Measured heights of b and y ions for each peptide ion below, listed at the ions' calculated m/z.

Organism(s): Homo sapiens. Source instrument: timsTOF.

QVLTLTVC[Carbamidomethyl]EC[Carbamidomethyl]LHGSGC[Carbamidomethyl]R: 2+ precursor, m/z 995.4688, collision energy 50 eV
mz = 392.171 ab = 230 ion = y3
mz = 442.266 ab = 221 ion = b4
mz = 479.203 ab = 663 ion = y4
mz = 536.225 ab = 778 ion = y5
mz = 555.350 ab = 513 ion = b5
mz = 656.398 ab = 566 ion = b6
mz = 673.283 ab = 592 ion = y6
mz = 755.466 ab = 610 ion = b7
mz = 946.398 ab = 999 ion = y8
mz = 1075.441 ab = 601 ion = y9
mz = 1235.471 ab = 460 ion = y10
mz = 1334.540 ab = 371 ion = y11

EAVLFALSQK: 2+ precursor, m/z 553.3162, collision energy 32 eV
mz = 475.287 ab = 999 ion = y4
mz = 546.325 ab = 768 ion = y5
mz = 693.393 ab = 799 ion = y6
mz = 744.429 ab = 507 ion = b7
mz = 806.477 ab = 953 ion = y7

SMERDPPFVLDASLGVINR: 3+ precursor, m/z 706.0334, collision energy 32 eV
mz = 558.336 ab = 999 ion = y5
mz = 671.420 ab = 720 ion = y6
mz = 808.393 ab = 913 ion = b15++
mz = 829.489 ab = 288 ion = y8
mz = 944.516 ab = 586 ion = y9
mz = 960.424 ab = 826 ion = b8
mz = 1059.493 ab = 298 ion = b9
mz = 1612.869 ab = 86 ion = y15

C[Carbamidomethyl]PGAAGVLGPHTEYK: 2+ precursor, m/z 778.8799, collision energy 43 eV
mz = 310.176 ab = 329 ion = y2
mz = 315.112 ab = 307 ion = b3
mz = 386.149 ab = 659 ion = b4
mz = 457.186 ab = 534 ion = b5
mz = 514.208 ab = 431 ion = b6
mz = 540.266 ab = 885 ion = y4
mz = 613.276 ab = 443 ion = b7
mz = 677.325 ab = 136 ion = y5
mz = 726.360 ab = 136 ion = b8
mz = 774.378 ab = 568 ion = y6
mz = 831.400 ab = 999 ion = y7
mz = 944.484 ab = 375 ion = y8
mz = 1043.552 ab = 307 ion = y9
mz = 1100.573 ab = 579 ion = y10
mz = 1171.611 ab = 954 ion = y11
mz = 1242.648 ab = 261 ion = y12

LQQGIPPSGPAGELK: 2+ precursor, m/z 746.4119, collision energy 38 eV
mz = 427.230 ab = 692 ion = b4
mz = 540.314 ab = 807 ion = b5
mz = 758.404 ab = 320 ion = y8
mz = 855.457 ab = 986 ion = y9
mz = 952.510 ab = 666 ion = y10
mz = 1046.563 ab = 999 ion = b11
mz = 1065.594 ab = 295 ion = y11
mz = 1250.674 ab = 602 ion = y13

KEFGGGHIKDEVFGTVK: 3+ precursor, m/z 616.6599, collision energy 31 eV
mz = 258.145 ab = 590 ion = b2
mz = 347.229 ab = 999 ion = y3
mz = 357.172 ab = 688 ion = b7++
mz = 404.250 ab = 506 ion = y4
mz = 462.235 ab = 441 ion = b4
mz = 477.761 ab = 603 ion = b9++
mz = 511.779 ab = 564 ion = y9++
mz = 551.319 ab = 383 ion = y5
mz = 576.278 ab = 240 ion = b6
mz = 693.872 ab = 370 ion = y13++
mz = 713.337 ab = 428 ion = b7
mz = 722.383 ab = 448 ion = y14++
mz = 751.375 ab = 370 ion = b14++
mz = 795.917 ab = 675 ion = y15++
mz = 826.421 ab = 584 ion = b8
mz = 851.433 ab = 234 ion = b16++
mz = 860.439 ab = 525 ion = y16++
mz = 894.457 ab = 279 ion = y8
mz = 1022.552 ab = 188 ion = y9
mz = 1135.636 ab = 285 ion = y10